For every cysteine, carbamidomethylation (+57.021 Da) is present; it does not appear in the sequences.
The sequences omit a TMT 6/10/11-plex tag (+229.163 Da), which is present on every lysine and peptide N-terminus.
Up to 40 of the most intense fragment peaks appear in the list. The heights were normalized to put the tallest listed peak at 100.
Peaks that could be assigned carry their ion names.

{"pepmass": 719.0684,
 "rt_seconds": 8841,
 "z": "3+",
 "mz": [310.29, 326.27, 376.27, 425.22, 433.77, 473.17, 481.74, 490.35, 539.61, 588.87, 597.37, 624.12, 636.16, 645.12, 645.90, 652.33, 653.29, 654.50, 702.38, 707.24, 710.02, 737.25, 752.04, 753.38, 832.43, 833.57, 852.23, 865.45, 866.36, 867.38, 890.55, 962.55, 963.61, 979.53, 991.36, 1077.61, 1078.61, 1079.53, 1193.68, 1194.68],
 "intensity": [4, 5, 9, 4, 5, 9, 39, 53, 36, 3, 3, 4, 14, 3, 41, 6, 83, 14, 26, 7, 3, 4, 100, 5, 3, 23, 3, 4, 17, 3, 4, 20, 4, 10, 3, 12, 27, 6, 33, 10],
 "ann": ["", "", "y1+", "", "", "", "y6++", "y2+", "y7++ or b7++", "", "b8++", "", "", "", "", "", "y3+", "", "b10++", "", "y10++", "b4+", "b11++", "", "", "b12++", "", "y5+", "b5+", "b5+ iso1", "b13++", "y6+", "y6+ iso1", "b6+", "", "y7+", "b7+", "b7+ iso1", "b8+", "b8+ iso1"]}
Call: CAYLELVDPLVYNK
ID confidence: 0.99
Chemical formula: C94[13C]8H161N19[15N]2O27S
Theoretical neutral mass: 2154.1801 Da
Error: +1.5 ppm
Matched intensity: 80%
From protein: Phosphoglucomutase (PAPYR_2084, A0ABQ8UQT0)
Residues: 78-91
Species: Paratrimastix pyriformis
Residues whose order the peaks leave open: C1-L4

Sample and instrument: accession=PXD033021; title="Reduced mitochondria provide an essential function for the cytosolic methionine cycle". The sample was sourced from Paratrimastix pyriformis. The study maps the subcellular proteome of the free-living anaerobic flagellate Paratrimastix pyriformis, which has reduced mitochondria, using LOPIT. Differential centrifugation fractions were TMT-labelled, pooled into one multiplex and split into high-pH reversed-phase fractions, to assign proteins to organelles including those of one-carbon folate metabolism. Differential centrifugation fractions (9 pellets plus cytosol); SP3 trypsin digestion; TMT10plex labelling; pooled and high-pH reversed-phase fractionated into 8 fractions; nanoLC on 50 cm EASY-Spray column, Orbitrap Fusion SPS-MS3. The protease here was trypsin. The instrument in this experiment was Orbitrap Fusion; ions were fragmented by CID. Expect fragment mass errors of up to 0.5 m/z.